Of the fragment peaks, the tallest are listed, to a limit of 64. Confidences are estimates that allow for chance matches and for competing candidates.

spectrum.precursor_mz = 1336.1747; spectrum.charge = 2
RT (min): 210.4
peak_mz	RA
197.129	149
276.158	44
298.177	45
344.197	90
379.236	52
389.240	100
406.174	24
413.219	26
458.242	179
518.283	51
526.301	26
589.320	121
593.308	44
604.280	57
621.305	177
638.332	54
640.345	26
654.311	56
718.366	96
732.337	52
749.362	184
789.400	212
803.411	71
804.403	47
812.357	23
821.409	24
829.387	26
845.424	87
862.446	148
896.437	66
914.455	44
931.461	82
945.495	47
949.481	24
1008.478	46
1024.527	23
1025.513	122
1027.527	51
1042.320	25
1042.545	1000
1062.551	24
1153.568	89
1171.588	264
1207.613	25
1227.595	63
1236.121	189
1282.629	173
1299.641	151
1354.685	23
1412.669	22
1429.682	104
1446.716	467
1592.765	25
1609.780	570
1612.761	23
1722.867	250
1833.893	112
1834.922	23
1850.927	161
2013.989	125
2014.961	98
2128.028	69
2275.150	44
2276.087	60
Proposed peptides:
1) SIPVFNYQLYFQEPGVAEAELEK (confidence 99%)
Theoretical neutral mass: 2670.3217 Da
Bond coverage: 18 of 22
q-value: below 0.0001
From protein: Bifunctional epoxide hydrolase 2 (Ephx2, P34914)
Precursor neutral mass: 2670.335 Da
Peaks accounted for: 276.158 = y2+, 389.240 = y3+, 518.283 = y4+, 589.320 = y5+, 718.366 = y6+, 789.400 = y7+, 945.495 = y9+, 1042.545 = y10+, 1171.588 = y11+, 1299.641 = y12+, 1446.716 = y13+, 1609.780 = y14+, 1722.867 = y15+, 1850.927 = y16+, 2013.989 = y17+, 2128.028 = y18+, 1236.121 = y21++, 298.177 = b3+, 949.481 = b8+, 1024.527 = y10-H2O+, 1025.513 = y10-NH3+, 1153.568 = y11-H2O+, 1282.629 = y12-NH3+, 1429.682 = y13-NH3+, 1592.765 = y14-NH3+, 1833.893 = y16-NH3+, 1227.595 = y21-NH3++, 379.236 = b4-H2O+, 526.301 = b5-H2O+, 640.345 = b6-H2O+, 803.411 = b7-H2O+, 804.403 = b7-NH3+, 931.461 = b8-H2O+, 1207.613 = b10-H2O+, 1354.685 = b11-H2O+, 1612.761 = b13-NH3+, 197.129 = PV internal, 344.197 = PVF internal, 406.174 = NYQ internal, 458.242 = PVFN internal, 621.305 = PVFNY internal, 749.362 = PVFNYQ internal

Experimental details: The biological source of the sample is Mus musculus. Recorded for this sample: material: primary hepatocytes; genotype: liver-specific Cluh knockout. The peptides come from proteins digested with trypsin. The peptide ions were fragmented by HCD; the mass spectrometer was Q Exactive.